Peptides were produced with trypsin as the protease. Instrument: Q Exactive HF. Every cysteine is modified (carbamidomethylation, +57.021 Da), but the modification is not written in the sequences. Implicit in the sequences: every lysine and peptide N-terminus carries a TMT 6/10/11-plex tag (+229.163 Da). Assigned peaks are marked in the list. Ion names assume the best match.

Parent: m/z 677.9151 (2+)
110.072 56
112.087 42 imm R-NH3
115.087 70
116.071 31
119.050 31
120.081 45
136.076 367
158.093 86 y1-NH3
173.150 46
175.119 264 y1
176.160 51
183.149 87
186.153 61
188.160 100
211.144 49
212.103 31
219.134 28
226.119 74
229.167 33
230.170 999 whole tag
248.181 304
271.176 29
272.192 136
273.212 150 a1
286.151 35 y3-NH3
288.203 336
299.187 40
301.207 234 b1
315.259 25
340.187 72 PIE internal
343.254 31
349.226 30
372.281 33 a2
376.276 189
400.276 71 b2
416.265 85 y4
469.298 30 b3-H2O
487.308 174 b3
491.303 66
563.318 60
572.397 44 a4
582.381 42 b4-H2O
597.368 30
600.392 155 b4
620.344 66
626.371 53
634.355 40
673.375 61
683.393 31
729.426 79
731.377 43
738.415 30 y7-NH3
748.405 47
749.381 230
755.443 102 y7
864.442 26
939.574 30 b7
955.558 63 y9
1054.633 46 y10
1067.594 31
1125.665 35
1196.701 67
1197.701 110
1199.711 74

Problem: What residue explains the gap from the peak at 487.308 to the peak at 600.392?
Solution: The difference is 113.084, which corresponds to leucine or isoleucine (L/I), residue mass 113.084.

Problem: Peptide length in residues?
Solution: Length: 11 residues.

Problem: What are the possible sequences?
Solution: AVSIPIELGAR (confident)

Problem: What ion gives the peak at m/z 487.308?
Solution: That peak, m/z 487.308, is b3: the first 3 residues (AVS), charge 1+.

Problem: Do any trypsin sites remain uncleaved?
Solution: None present.

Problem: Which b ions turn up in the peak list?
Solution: b1, b2, b3, b4 and b7.

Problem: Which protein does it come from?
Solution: DUF3067 domain-containing protein (Synpcc7942_1077, Q31PB2), residues 86 to 96; number of other genes with the same peptide: 1.